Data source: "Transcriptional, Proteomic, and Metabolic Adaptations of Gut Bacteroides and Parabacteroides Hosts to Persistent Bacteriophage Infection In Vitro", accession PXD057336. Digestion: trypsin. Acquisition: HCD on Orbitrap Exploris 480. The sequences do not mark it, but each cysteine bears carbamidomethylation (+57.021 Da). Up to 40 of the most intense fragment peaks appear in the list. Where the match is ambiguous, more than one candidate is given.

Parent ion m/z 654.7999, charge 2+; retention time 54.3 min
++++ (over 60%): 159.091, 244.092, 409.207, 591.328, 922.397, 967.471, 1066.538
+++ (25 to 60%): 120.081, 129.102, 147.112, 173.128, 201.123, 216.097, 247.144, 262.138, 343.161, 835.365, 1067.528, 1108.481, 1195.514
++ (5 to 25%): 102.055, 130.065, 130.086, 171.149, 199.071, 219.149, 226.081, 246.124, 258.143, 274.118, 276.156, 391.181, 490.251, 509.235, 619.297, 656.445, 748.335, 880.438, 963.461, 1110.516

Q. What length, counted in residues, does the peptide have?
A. 11 residues long.

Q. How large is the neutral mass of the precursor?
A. Multiplying (m/z − 1.00728) by 2 gives a neutral mass of 1307.585 Da.

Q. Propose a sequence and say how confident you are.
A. LSWSSEEVDEK (high)

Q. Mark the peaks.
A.
102.055 → imm. E
129.102 → y1-H2O
130.086 → y1-NH3
147.112 → y1
159.091 → imm. W
173.128 → a2
201.123 → b2
258.143 → y2-H2O
276.156 → y2
391.181 → y3
490.251 → y4
619.297 → y5
748.335 → y6
835.365 → y7
922.397 → y8
1108.481 → y9
1195.514 → y10

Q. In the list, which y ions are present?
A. y1, y2, y3, y4, y5, y6, y7, y8, y9 and y10.

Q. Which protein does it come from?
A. Glutamate dehydrogenase (DWX27_17635, A0A3E4IKB4, Bacteroides intestinalis), residues 388 to 398.